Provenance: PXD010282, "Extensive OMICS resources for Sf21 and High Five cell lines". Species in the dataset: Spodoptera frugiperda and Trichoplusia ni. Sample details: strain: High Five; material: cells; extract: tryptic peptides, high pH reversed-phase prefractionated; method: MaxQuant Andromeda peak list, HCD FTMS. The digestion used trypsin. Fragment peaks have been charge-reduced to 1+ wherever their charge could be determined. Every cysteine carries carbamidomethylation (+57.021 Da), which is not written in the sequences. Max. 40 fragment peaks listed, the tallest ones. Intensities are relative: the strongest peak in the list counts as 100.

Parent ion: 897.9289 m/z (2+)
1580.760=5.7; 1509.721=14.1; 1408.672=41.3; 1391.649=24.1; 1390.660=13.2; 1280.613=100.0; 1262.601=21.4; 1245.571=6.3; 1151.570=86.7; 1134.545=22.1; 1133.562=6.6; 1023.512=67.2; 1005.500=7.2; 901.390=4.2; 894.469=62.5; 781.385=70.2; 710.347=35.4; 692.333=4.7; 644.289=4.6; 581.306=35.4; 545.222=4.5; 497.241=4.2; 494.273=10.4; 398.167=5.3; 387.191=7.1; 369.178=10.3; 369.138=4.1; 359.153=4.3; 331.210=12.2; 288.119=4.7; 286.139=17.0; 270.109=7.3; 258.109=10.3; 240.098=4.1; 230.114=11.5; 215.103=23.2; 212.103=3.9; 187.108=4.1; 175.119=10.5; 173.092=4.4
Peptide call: VDATQEQELAESYGVR [firm]
Modifications: none
Theoretical neutral mass: 1793.8432 Da
Error: +0.0 ppm
Matched intensity: 97%
Backbone bonds with an ion: 13 of 15
Measured neutral mass: 1793.843 Da
Residues whose order the peaks leave open: V1-D2, G14-V15
Identified fragments: [(175.119, "y(1)"), (331.210, "y(3)"), (494.273, "y(4)"), (581.306, "y(5)"), (710.347, "y(6)"), (781.385, "y(7)"), (894.469, "y(8)"), (1023.512, "y(9)"), (1151.570, "y(10)"), (1280.613, "y(11)"), (1408.672, "y(12)"), (1509.721, "y(13)"), (1580.760, "y(14)"), (215.103, "b(2)"), (286.139, "b(3)"), (387.191, "b(4)"), (644.289, "b(6)"), (901.390, "b(8)"), (692.333, "y(6)-18"), (1005.500, "y(9)-18"), (1133.562, "y(10)-18"), (1134.545, "y(10)-17"), (1262.601, "y(11)-18"), (1390.660, "y(12)-18"), (1391.649, "y(12)-17"), (369.178, "b(4)-18"), (497.241, "b(5)-18"), (187.108, "a(2)"), (173.092, "int(AT)"), (212.103, "int(TQ-18)"), (230.114, "int(TQ)"), (240.098, "int(QE-18)"), (258.109, "int(QE)"), (270.109, "int(DAT-18)"), (288.119, "int(DAT)")]